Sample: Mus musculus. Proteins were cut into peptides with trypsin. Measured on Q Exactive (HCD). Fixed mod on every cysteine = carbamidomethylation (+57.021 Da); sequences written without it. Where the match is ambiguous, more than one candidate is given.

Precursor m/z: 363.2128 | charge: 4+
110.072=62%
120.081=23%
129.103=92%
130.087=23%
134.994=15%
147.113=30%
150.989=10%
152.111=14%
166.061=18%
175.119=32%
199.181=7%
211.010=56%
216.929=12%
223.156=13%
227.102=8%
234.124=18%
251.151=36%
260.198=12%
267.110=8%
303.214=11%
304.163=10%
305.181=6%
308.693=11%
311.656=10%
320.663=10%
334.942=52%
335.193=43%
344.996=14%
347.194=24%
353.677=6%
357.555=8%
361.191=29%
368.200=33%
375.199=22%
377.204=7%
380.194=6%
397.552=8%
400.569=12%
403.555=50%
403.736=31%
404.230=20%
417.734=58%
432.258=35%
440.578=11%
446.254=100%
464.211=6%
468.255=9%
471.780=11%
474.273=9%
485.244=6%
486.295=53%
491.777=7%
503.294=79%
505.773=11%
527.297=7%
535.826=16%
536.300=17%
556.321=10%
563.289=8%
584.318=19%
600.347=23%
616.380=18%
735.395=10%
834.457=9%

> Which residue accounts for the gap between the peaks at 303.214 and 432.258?
The gap amounts to 129.044; the matching residue is glutamate (E) at residue mass 129.043.

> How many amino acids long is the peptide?
Number of residues: 13.

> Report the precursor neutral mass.
The value is 1448.822 Da, the product of (m/z − 1.00728) and 4.

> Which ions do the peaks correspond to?
147.113: y1+ +K, 303.214: y2+ +R, 152.111: y2++, 432.258: y3+ +E, 503.294: y4+ +A, 616.380: y5+ +L, 308.693: y5++, 535.826: y10++, 357.555: y10+++, 600.347: y11++ +E, 400.569: y11+++, 446.254: y12+++ +H, 334.942: y12++++, 251.151: b2+ +LH, 380.194: b3+ +E, 735.395: b7+, 368.200: b7++, 834.457: b8+ +V, 417.734: b8++, 474.273: b9++ +L, 129.103: y1-H2O+, 130.087: y1-NH3+, 223.156: a2+, 267.110: internal-HE, 110.072: immonium H, 335.193: y12++++ isotope

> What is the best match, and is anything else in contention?
1. LHEARAGVLAERK [secure, 99%]